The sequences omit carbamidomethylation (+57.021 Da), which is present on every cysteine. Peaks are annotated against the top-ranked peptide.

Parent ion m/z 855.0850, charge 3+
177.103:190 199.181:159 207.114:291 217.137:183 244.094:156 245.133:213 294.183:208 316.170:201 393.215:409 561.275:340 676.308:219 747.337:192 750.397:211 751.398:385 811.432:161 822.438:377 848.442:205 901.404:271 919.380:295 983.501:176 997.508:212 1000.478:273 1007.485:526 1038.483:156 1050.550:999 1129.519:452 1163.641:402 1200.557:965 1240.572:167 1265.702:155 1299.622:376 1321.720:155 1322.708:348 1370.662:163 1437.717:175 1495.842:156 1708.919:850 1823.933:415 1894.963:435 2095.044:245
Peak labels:
750.397 → y(5)
1007.485 → y(7)
Hits:
#1 LAEKEDIWIAYSHPCFELWR: 60%
#2 none of these: 40%

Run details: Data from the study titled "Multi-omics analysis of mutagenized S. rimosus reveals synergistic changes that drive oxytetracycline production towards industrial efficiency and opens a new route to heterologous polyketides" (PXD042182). In terms of species, the sample is from Streptomyces rimosus subsp. rimosus. Sample conditions: material: cells. Digestion was done with trypsin. Which instrument? Q Exactive HF. Fragment m/z values are singly charged equivalents where a charge could be assigned, and as recorded otherwise.